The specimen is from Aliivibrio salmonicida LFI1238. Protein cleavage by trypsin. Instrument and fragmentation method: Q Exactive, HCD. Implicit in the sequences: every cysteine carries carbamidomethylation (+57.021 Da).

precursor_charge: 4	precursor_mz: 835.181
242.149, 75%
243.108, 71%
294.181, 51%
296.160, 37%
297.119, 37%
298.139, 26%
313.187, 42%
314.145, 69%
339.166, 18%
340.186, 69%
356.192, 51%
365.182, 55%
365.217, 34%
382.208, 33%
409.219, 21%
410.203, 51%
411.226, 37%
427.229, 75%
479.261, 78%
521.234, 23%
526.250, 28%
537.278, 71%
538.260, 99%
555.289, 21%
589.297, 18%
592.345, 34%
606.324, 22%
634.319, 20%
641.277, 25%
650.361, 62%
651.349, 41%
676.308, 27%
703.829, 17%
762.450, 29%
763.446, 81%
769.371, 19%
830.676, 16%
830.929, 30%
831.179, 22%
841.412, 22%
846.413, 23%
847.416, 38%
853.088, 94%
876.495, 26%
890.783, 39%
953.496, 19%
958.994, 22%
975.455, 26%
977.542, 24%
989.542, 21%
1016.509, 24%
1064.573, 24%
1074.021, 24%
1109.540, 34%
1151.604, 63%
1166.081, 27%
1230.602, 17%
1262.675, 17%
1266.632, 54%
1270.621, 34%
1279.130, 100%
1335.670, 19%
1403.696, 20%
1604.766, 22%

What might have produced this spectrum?
QLANQILPELADDKAINSHDSSTNGLINAFK
Chance of being right: 99%
Runners-up: -

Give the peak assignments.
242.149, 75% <b2>
243.108, 71% <int. NQ>
294.181, 51% <y2>
296.160, 37% <b3-NH3>
297.119, 37% <none>
298.139, 26% <none>
313.187, 42% <b3>
314.145, 69% <int. ANQ>
339.166, 18% <none>
340.186, 69% <int. LPE>
356.192, 51% <int. NQI>
365.182, 55% <none>
365.217, 34% <y3>
382.208, 33% <none>
409.219, 21% <b4-H2O>
410.203, 51% <b4-NH3>
411.226, 37% <int. PELA>
427.229, 75% <b4>
479.261, 78% <y4>
521.234, 23% <none>
526.250, 28% <int. PELAD>
537.278, 71% <b5-H2O>
538.260, 99% <b5-NH3>
555.289, 21% <b5>
589.297, 18% <none>
592.345, 34% <y5>
606.324, 22% <none>
634.319, 20% <none>
641.277, 25% <int. PELADD>
650.361, 62% <b6-H2O>
651.349, 41% <b6-NH3>
676.308, 27% <none>
703.829, 17% <none>
762.450, 29% <y7>
763.446, 81% <b7-H2O>
769.371, 19% <none>
830.676, 16% <precursor-H2O++++>
830.929, 30% <precursor-NH3++++>
831.179, 22% <precursor-NH3++++ M+1>
841.412, 22% <none>
846.413, 23% <none>
847.416, 38% <none>
853.088, 94% <y24+++>
876.495, 26% <y8>
890.783, 39% <y25+++>
953.496, 19% <none>
958.994, 22% <y18++>
975.455, 26% <none>
977.542, 24% <y9>
989.542, 21% <b9-H2O>
1016.509, 24% <y19++>
1064.573, 24% <y10>
1074.021, 24% <y20++>
1109.540, 34% <y21++>
1151.604, 63% <y11>
1166.081, 27% <y22++>
1230.602, 17% <y23++>
1262.675, 17% <none>
1266.632, 54% <y12>
1270.621, 34% <y24-NH3++>
1279.130, 100% <y24++>
1335.670, 19% <y25++>
1403.696, 20% <y13>
1604.766, 22% <y15>